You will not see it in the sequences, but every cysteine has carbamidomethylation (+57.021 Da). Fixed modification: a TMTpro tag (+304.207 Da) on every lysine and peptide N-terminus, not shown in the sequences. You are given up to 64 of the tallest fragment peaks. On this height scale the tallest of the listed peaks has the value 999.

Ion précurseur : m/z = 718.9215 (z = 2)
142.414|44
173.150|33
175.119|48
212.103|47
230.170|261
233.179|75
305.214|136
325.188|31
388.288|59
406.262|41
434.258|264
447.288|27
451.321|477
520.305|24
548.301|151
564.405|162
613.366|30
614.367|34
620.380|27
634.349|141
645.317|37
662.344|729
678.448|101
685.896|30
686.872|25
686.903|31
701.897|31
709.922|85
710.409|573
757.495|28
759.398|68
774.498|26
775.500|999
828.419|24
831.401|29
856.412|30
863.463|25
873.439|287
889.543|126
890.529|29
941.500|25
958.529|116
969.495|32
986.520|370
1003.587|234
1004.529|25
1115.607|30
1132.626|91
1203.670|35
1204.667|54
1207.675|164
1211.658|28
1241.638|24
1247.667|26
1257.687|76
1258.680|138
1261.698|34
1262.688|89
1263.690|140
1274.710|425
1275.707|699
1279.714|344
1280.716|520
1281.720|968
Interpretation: ENNPNIK [confident, 99%]
Modified residues: only the fixed ones; Elemental formula: C50[13C]14H107N13[15N]4O19; Calculated monoisotopic mass: 1435.8280 Da; Error: +0.3 ppm; Bond coverage: 6 of 6; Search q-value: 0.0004; Observed mass: 1435.828 Da; Residues the ladder does not order: none
Ions assigned: 212.103 internal-NP, 305.214 cleaved tag, 325.188 internal-PNI, 406.262 a1, 434.258 b1, 451.321 y1, 520.305 a2, 548.301 b2, 564.405 y2, 634.349 a3, 645.317 b3-NH3, 662.344 b3, 678.448 y3, 709.922 p-H2O++, 710.409 p-NH3++, 757.495 y4-H2O, 759.398 b4, 775.500 y4, 856.412 b5-NH3, 873.439 b5, 889.543 y5, 958.529 a6, 969.495 b6-NH3, 986.520 b6, 1003.587 y6

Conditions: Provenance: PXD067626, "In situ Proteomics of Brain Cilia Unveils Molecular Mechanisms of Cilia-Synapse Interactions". Material from Mus musculus was analysed. Sample conditions: extract: streptavidin-enriched biotinylated proteins; fraction: fraction 5. enzyme=trypsin. The spectra were recorded with HCD fragmentation.